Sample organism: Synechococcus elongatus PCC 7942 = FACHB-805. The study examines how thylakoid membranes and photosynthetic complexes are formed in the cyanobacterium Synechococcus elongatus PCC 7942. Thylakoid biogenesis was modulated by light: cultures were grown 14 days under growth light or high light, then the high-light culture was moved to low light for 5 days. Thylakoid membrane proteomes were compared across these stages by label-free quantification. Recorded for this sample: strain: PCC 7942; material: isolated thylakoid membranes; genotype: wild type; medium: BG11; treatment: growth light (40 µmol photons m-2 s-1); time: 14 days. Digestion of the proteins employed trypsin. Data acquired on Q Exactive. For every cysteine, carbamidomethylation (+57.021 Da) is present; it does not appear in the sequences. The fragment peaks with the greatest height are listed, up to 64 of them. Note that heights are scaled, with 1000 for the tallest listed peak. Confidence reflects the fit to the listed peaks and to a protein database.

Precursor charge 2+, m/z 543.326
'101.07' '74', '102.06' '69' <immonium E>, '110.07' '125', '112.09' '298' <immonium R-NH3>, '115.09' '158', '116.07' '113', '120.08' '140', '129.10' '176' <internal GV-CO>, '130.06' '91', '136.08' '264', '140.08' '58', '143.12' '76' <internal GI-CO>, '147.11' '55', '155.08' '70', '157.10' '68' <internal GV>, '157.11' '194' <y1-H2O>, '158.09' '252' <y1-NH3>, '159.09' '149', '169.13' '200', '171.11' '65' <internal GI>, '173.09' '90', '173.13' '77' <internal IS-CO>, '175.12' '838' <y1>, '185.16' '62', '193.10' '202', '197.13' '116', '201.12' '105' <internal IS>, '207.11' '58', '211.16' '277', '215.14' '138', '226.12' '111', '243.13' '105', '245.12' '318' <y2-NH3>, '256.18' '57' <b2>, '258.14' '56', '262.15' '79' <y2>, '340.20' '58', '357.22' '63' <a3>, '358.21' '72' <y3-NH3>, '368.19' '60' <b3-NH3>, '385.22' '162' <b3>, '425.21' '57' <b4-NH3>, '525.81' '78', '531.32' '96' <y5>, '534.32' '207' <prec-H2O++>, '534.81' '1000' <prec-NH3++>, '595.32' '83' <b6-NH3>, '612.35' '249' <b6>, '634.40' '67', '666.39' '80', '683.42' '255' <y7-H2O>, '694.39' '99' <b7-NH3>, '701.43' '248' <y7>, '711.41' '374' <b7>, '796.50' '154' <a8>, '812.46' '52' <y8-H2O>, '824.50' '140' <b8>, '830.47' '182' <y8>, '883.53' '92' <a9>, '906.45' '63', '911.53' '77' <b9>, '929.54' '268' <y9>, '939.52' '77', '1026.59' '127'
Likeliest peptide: RVEGIGVISR (very strong)
Formula: C46H84N16O14
Bond coverage: 8 of 9
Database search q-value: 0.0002
From protein: NAD(P)H-quinone oxidoreductase subunit H (ndhH, Q31ME6)
Organism: Synechococcus elongatus